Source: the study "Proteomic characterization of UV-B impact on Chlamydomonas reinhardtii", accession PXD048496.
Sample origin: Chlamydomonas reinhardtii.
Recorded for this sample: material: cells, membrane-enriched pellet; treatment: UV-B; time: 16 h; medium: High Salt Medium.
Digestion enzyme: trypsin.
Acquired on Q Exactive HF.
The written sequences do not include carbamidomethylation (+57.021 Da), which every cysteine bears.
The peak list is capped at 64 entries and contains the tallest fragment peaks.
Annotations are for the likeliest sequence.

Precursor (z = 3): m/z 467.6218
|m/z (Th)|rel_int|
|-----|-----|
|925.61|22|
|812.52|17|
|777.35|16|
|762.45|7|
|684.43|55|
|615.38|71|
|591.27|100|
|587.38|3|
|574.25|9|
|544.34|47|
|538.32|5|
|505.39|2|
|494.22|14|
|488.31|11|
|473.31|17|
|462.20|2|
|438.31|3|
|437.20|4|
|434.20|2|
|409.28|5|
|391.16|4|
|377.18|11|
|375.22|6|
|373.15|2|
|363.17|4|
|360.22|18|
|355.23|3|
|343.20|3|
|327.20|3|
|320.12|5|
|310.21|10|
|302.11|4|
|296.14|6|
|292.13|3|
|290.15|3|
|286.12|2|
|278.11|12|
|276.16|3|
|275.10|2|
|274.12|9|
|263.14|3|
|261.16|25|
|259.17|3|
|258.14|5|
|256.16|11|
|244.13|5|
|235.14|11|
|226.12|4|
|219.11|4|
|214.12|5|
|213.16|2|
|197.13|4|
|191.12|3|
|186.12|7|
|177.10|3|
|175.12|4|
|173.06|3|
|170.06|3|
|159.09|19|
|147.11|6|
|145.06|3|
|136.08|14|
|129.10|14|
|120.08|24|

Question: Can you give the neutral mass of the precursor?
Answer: 1399.844 Da, obtained as 3 × (m/z − 1.00728).

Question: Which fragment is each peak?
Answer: 684.43 is y6 | 925.61 is y8 | 812.52 is y7 | 136.08 is Imm-Y | 129.10 is y1-H2O | 235.14 is a2 | 488.31 is y4 | 377.18 is b3 | 310.21 is PVL internal | 375.22 is y3 | 147.11 is y1 | 538.32 is PVLVE internal | 409.28 is PVLV internal | 258.14 is y2-H2O | 587.38 is y5 | 327.20 is NVL internal | 276.16 is y2 | 438.31 is VLKP internal | 263.14 is b2

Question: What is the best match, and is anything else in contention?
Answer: VYNVLKPVLVEK
Confidence in the match: firm
Other possibilities: none found
Likely co-fragmented peptide: GVWPGMMR, charge 2, m/z 467.23; its peaks: 175.12 is y1 | 437.20 is y3 | 494.22 is y4 | 591.27 is y5 | 777.35 is y6